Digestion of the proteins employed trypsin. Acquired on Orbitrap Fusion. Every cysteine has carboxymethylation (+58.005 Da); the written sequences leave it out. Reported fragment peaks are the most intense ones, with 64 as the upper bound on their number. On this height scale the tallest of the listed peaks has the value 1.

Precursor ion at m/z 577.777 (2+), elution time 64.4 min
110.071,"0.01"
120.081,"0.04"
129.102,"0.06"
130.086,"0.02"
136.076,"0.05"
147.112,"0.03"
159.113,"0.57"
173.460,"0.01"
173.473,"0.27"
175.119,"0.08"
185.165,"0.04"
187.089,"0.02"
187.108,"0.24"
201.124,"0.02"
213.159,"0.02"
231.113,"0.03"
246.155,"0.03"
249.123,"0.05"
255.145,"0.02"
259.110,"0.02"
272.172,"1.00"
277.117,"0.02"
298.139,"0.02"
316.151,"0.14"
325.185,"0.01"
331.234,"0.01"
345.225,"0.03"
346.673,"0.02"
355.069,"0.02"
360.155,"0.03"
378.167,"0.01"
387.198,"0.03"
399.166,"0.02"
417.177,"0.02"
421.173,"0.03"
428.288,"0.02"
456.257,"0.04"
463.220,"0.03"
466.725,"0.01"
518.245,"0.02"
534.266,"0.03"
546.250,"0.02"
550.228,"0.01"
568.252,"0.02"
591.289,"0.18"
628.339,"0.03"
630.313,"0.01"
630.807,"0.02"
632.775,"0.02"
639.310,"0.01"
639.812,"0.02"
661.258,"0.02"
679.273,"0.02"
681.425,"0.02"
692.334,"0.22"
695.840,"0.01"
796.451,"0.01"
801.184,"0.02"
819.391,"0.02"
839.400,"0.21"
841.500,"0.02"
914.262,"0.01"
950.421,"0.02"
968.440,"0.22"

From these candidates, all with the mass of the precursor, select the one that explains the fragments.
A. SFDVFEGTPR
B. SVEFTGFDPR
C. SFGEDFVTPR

Candidate B.

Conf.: 99%
What each peak is:
175.119	y1
272.172	y2
387.198	y3
534.266	y4
591.289	y5
692.334	y6
346.673	y6^2
839.400	y7
968.440	y8
187.108	b2
316.151	b3
463.220	b4
255.145	y2-17
298.139	b3-18
546.250	b5-18
159.113	a2
231.113	internal FT-18
249.123	internal FT
259.110	internal EF-18
277.117	internal EF
360.155	internal FDP
378.167	internal EFT
417.177	internal GFDP
421.173	internal TGFD
120.081	Imm-F